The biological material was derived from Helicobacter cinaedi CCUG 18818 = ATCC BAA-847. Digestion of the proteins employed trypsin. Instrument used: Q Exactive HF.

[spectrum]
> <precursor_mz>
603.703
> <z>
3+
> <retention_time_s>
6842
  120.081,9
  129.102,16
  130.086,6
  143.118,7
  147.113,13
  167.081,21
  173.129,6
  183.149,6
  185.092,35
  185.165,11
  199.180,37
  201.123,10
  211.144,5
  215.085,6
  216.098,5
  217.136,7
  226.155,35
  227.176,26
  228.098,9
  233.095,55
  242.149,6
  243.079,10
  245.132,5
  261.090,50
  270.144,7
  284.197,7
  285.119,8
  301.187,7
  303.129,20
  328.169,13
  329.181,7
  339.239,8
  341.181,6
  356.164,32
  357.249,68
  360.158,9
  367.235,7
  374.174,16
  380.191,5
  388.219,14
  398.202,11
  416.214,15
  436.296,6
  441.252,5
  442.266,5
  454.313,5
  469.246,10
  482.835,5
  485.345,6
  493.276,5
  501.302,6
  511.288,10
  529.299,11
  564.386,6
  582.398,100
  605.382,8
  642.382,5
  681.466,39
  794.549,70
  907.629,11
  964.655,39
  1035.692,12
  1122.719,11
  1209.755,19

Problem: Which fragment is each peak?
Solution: [(147.11, "y1+"), (357.25, "y3+"), (485.35, "y4+"), (582.40, "y5+"), (681.47, "y6+"), (794.55, "y7+"), (907.63, "y8+"), (964.66, "y9+"), (482.84, "y9++"), (1035.69, "y10+"), (1122.72, "y11+"), (1209.76, "y12+"), (605.38, "y12++"), (261.09, "b2+"), (374.17, "b3+"), (129.10, "y1-H2O+"), (130.09, "y1-NH3+"), (339.24, "y3-H2O+"), (243.08, "b2-H2O+"), (356.16, "b3-H2O+"), (469.25, "b4-H2O+"), (233.10, "a2+"), (173.13, "int. LS-CO"), (183.15, "int. PL-CO"), (199.18, "int. IL-CO"), (201.12, "int. LS"), (211.14, "int. PL"), (216.10, "int. SAG"), (217.14, "int. MI-CO"), (226.16, "int. PK"), (227.18, "int. IL"), (242.15, "int. AGI"), (245.13, "int. MI"), (284.20, "int. GII"), (303.13, "int. SSAG"), (329.18, "int. SAGI")]

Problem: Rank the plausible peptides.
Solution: EMILLSSAGIIVPKPLK 0.99